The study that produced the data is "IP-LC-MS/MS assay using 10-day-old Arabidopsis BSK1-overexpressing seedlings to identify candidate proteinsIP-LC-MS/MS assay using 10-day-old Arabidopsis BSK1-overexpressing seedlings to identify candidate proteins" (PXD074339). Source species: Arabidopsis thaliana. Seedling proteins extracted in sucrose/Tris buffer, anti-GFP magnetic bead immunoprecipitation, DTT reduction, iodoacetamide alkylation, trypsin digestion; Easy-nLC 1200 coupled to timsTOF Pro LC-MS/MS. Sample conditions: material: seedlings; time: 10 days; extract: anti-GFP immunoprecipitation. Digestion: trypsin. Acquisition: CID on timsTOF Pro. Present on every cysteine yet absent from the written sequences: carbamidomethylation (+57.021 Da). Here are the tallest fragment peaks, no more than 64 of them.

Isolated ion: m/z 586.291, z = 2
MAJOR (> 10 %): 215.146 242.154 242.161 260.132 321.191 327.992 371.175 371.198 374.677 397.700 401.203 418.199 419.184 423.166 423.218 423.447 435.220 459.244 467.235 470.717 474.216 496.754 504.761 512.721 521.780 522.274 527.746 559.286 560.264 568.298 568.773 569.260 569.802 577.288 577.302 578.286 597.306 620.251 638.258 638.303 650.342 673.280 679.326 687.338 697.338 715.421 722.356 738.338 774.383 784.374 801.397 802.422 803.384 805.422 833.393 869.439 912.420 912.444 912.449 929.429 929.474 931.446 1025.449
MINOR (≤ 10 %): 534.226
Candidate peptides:
  ELQNQTHSSK: 0.99
Calculated mass: 1170.5629 Da
Matched intensity: 27%
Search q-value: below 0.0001
Order not fixed by the main ion series: T6-S9
Peak assignments:
- 371.198: b3
- 401.203: y7 2+
- 467.235: b4-H2O
- 521.780: y9 2+
- 559.286: y5
- 577.288: parent-H2O 2+
- 687.338: y6
- 784.374: y7-NH3
- 801.397: y7
- 833.393: b7-H2O
- 912.420: y8-NH3
- 929.429: y8
- 1025.449: b9